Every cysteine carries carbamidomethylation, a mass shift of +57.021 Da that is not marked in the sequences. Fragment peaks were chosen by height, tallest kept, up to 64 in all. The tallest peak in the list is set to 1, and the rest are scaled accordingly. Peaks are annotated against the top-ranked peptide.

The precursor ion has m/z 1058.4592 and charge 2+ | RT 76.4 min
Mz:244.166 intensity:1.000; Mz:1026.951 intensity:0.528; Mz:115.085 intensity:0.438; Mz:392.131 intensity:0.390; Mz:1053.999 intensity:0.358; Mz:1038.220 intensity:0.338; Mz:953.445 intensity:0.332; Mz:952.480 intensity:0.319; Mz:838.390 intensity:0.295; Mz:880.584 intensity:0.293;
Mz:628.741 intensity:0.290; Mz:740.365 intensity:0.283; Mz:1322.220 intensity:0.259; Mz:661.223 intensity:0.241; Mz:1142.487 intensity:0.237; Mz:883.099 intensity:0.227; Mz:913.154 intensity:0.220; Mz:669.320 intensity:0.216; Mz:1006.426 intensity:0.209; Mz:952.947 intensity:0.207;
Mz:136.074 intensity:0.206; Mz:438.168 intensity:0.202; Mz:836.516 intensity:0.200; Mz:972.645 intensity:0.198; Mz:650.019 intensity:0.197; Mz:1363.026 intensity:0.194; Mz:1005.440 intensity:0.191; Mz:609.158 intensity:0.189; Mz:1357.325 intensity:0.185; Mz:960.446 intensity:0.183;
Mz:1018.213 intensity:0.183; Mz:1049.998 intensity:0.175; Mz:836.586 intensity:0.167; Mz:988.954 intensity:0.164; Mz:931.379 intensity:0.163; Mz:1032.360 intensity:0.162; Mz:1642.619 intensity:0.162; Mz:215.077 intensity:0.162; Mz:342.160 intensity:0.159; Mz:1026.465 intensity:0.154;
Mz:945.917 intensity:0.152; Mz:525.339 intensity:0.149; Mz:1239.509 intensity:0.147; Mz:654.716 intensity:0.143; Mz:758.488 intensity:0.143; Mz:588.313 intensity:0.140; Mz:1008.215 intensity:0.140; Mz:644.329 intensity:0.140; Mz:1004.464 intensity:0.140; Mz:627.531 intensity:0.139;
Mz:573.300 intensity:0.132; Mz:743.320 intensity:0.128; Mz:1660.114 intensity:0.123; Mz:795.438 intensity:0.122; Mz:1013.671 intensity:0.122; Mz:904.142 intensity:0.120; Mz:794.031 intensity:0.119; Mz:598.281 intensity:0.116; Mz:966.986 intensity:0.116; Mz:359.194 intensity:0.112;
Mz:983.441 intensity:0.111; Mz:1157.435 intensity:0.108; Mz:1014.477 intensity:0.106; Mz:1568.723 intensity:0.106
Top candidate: none found
Measured neutral mass: 2114.904 Da

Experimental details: Sample source (organism): Haloferax mediterranei ATCC 33500. The sample: strain: R-4 (ATCC 33500); material: membrane fraction (detergent micelles); genotype: wild type; treatment: anaerobic with 50 mM nitrate (denitrifying); time: 6 days anaerobic incubation; medium: 20% salt water with 0.5% yeast extract; extract: Triton X-100 solubilised membrane proteins; method: reversed-phase peptide LC, positive ESI QTOF, Auto MS/MS. The proteins underwent trypsin digestion. Fragmentation by CID.